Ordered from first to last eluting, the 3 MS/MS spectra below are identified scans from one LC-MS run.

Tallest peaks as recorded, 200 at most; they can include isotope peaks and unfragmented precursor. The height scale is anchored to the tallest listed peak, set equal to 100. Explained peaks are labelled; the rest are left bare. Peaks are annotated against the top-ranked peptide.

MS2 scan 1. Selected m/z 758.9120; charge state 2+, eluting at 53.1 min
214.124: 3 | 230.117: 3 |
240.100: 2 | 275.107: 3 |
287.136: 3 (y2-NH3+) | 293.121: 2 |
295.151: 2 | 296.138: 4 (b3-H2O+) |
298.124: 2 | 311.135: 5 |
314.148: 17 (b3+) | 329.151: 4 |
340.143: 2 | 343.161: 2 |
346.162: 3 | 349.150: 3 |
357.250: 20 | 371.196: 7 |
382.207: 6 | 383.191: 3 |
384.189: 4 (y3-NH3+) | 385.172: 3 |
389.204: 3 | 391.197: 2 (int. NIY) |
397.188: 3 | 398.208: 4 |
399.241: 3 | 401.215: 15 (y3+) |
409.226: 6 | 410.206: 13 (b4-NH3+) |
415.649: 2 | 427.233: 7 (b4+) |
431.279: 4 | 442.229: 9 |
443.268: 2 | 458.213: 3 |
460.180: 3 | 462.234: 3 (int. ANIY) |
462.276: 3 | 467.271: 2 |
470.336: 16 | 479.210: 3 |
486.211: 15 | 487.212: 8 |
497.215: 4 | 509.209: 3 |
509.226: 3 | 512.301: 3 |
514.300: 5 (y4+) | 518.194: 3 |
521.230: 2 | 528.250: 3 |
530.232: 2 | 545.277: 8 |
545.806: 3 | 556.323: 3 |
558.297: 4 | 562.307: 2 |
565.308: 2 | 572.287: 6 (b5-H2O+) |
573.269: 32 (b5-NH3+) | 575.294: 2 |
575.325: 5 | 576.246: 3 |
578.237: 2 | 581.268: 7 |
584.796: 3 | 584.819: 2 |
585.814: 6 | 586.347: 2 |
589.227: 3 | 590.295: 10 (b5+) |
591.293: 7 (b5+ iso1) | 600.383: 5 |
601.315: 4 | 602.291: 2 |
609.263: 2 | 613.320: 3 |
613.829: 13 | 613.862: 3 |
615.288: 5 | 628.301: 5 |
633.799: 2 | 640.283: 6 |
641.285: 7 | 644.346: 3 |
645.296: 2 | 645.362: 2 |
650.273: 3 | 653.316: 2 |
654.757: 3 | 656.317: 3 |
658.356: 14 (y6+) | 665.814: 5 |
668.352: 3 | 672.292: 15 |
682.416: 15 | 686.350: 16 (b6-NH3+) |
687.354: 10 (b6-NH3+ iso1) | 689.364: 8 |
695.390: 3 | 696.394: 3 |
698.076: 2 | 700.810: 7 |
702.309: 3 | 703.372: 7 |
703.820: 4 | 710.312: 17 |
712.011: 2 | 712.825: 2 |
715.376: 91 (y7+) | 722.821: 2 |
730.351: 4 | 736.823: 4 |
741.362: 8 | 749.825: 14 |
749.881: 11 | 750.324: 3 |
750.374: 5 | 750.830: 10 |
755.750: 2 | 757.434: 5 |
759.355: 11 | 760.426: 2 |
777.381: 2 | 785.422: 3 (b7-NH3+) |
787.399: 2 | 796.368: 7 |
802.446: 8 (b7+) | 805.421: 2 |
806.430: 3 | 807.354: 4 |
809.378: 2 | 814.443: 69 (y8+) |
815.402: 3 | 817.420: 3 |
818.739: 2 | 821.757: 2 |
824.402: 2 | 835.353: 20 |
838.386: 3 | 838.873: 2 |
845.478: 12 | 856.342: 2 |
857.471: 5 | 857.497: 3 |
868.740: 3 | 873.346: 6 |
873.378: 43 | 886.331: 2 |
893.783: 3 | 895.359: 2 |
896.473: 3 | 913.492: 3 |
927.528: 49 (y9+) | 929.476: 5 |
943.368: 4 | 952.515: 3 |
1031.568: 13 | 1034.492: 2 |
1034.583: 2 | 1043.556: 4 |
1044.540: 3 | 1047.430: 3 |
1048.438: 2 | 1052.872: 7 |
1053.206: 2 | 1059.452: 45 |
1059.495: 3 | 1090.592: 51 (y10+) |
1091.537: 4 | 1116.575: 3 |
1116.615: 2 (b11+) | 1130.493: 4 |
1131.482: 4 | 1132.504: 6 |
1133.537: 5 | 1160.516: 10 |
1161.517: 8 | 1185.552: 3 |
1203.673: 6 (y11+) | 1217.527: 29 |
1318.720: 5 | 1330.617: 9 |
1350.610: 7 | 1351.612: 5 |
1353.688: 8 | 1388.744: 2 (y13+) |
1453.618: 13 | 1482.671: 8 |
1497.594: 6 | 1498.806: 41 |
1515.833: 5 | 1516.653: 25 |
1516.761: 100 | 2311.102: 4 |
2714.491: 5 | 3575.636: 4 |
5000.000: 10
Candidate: QANIYLVGGSIPER (0.99)
Mods: none
Calculated monoisotopic mass: 1515.8045 Da
Error: +3.2 ppm
Share of listed intensity explained: 30%

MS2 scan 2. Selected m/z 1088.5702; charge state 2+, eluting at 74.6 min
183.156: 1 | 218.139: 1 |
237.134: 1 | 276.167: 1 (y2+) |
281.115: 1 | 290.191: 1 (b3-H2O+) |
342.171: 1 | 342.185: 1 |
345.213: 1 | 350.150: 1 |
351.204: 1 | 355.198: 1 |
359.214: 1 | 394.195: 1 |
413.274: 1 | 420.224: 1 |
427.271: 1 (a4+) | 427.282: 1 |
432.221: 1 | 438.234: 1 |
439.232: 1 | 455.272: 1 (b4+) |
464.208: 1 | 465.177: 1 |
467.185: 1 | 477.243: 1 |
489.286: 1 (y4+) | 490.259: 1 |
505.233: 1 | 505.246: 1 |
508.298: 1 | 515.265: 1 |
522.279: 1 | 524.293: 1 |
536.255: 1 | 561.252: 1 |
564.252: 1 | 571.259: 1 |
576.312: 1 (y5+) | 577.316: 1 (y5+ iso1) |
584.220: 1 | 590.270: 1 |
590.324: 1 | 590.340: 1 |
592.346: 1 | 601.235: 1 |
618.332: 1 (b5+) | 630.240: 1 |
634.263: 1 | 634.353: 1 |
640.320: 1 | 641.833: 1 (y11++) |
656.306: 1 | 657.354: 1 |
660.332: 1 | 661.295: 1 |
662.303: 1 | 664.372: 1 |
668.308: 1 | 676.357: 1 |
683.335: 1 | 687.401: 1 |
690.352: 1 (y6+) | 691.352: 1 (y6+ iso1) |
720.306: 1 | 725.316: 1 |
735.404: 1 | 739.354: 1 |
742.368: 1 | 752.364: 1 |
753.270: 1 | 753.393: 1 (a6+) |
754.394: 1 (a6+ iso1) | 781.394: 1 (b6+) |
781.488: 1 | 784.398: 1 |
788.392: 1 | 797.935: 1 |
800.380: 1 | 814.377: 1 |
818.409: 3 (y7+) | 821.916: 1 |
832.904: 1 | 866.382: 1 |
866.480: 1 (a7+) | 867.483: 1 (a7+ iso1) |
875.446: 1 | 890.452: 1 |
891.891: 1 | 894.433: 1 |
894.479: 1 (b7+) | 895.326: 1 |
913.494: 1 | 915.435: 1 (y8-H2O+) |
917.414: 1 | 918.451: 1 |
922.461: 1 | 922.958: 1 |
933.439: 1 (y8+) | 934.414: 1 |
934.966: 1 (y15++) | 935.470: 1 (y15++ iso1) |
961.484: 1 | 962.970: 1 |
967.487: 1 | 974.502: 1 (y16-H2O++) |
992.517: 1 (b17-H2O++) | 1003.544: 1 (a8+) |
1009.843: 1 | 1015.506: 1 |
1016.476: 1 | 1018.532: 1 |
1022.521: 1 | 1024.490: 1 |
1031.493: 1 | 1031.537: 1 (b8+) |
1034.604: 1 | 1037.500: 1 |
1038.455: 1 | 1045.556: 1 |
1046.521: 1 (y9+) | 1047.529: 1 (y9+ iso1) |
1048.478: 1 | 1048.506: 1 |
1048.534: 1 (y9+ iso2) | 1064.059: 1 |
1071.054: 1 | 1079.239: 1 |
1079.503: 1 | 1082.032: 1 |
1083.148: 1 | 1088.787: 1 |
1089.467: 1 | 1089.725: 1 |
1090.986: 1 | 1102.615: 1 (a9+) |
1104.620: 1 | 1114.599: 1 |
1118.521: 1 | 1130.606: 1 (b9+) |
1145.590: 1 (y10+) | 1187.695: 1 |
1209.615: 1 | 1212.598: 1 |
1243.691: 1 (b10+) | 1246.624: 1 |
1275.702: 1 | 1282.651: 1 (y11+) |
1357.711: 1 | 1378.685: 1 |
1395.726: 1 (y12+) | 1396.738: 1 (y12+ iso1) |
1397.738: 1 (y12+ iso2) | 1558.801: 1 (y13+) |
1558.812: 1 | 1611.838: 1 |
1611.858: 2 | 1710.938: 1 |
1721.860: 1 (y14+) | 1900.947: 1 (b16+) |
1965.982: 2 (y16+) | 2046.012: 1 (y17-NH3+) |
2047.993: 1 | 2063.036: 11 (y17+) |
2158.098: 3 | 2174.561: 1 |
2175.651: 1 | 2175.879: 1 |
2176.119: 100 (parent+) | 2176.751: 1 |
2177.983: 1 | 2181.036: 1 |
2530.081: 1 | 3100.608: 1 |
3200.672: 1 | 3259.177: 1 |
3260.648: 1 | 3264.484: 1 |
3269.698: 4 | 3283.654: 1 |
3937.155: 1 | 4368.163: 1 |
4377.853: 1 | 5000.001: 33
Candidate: IPPFYYLHVLDQNSNVTR (0.90)
Mods: none
Calculated monoisotopic mass: 2175.1113 Da
Error: +6.7 ppm
Share of listed intensity explained: 69%
Probable co-eluting peptide: YWDVPPVGFEHITPVQYK/2 at m/z 1088.05, with b2+ 350.150, y3+ 438.234, b3+ 465.177, y5+ 634.353, b5+ 661.295, y6+ 735.404, y14+ 1611.858

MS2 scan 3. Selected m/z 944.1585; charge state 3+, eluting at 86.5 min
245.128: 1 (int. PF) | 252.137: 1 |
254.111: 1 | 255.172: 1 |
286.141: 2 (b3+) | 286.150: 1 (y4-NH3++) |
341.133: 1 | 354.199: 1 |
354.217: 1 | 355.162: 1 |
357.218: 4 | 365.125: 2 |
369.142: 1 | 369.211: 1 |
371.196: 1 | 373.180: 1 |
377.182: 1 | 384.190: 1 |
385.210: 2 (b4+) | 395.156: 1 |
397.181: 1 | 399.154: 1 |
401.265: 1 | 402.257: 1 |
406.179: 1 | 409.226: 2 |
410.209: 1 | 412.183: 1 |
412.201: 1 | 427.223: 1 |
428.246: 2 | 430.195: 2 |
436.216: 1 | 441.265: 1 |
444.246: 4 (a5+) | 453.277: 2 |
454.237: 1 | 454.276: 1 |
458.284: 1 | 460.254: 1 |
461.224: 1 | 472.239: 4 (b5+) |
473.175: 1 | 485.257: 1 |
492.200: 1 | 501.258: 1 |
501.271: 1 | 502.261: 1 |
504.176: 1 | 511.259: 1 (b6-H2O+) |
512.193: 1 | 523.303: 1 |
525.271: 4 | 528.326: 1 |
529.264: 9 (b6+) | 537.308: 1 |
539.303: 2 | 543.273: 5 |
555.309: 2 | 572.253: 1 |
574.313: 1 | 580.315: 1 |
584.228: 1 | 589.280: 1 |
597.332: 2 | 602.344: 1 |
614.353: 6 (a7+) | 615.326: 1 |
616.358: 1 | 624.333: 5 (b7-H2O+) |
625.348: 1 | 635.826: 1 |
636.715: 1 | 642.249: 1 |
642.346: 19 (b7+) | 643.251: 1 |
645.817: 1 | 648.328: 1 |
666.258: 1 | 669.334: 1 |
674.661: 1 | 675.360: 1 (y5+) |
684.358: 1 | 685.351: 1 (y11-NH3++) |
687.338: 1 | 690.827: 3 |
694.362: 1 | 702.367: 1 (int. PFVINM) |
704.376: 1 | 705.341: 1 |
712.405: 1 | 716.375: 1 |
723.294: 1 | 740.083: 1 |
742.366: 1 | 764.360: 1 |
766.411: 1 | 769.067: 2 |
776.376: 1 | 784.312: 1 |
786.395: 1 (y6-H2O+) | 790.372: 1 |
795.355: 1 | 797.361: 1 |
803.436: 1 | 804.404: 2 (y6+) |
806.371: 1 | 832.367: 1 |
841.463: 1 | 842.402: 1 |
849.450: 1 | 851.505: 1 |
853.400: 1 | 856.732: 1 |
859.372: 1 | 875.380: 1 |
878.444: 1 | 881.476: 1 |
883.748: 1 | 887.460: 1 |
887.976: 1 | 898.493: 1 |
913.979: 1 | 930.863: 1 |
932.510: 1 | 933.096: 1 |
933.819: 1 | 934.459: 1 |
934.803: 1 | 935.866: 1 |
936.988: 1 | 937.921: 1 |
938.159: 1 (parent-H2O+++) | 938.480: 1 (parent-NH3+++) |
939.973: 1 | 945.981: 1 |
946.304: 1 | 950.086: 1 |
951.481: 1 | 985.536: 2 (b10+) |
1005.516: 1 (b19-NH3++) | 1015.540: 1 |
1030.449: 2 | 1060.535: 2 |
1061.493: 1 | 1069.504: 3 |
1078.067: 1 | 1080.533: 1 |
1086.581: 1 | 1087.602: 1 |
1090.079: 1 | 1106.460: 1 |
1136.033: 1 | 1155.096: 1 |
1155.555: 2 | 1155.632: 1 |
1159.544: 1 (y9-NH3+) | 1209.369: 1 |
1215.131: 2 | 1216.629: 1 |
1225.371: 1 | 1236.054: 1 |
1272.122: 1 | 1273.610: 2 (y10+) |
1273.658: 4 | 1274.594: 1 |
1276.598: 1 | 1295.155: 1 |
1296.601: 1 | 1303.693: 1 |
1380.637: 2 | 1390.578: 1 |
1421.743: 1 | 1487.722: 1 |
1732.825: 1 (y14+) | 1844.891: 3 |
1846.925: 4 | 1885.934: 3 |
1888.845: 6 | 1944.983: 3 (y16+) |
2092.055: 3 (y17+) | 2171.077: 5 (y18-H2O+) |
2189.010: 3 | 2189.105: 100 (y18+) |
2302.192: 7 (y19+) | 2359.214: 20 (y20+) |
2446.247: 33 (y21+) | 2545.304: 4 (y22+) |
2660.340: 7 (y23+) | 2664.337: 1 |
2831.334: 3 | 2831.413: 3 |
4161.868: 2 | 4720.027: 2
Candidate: GIDVSGLPFVINMTLPDEKESYIHR (0.99)
Mods: none
Calculated monoisotopic mass: 2829.4371 Da
Error: +5.8 ppm
Share of listed intensity explained: 59%

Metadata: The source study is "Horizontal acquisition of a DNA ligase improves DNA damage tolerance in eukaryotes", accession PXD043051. Organism(s): Adineta vaga. Recorded for this sample: material: whole animal soluble protein extract. The sample was digested using trypsin. Instrument = timsTOF Pro.